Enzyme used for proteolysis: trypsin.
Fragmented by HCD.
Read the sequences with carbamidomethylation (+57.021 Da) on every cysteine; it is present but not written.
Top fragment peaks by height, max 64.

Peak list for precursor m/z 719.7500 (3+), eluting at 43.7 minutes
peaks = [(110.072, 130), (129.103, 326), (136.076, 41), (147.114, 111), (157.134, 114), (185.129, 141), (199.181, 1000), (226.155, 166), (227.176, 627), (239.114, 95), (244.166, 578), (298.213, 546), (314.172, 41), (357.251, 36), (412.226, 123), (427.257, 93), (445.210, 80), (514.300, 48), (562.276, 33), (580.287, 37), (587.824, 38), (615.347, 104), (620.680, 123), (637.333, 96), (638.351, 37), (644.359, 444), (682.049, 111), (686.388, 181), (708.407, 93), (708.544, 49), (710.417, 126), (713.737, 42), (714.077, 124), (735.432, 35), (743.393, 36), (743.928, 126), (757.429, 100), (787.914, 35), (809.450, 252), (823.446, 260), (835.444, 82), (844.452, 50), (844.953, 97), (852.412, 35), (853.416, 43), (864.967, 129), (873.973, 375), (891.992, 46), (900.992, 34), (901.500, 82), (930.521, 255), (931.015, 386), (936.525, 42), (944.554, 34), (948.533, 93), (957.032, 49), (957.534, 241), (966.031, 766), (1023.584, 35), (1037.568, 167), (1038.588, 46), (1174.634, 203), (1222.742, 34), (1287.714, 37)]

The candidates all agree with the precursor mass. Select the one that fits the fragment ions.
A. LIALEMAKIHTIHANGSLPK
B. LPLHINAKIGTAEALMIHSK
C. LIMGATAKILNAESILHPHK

Option A. Series b and y, matched ions: 23 for A, 1 for B and 4 for C.

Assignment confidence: almost certain
Annotated peaks: Imm-H = 110.072 | y(1)-H2O = 129.103 | y(1) = 147.114 | IA-CO internal = 157.134 | IA internal = 185.129 | a(2) = 199.181 | y(2)-H2O = 226.155 | b(2) = 227.176 | HT internal = 239.114 | y(2) = 244.166 | b(3) = 298.213 | ALE internal = 314.172 | y(3) = 357.251 | y(8)++ = 412.226 | y(4)-NH3 = 427.257 | ALEM internal = 445.210 | y(11)++ = 587.824 | y(6) = 615.347 | y(17)+++ = 620.680 | y(12)++ = 644.359 | y(19)+++ = 682.049 | y(7) = 686.388 | y(13)++ = 708.407 | p-H2O+++ = 713.737 | p-NH3+++ = 714.077 | y(14)++ = 743.928 | y(15)++ = 809.450 | y(8) = 823.446 | y(16)-H2O++ = 864.967 | y(16)++ = 873.973 | b(17)-H2O++ = 891.992 | b(17)++ = 900.992 | y(17)++ = 930.521 | y(17)++ isotope = 931.015 | y(9) = 936.525 | b(18)-H2O++ = 948.533 | y(18)-H2O++ = 957.032 | b(18)++ = 957.534 | y(18)++ = 966.031 | y(10) = 1037.568 | y(11) = 1174.634 | y(12) = 1287.714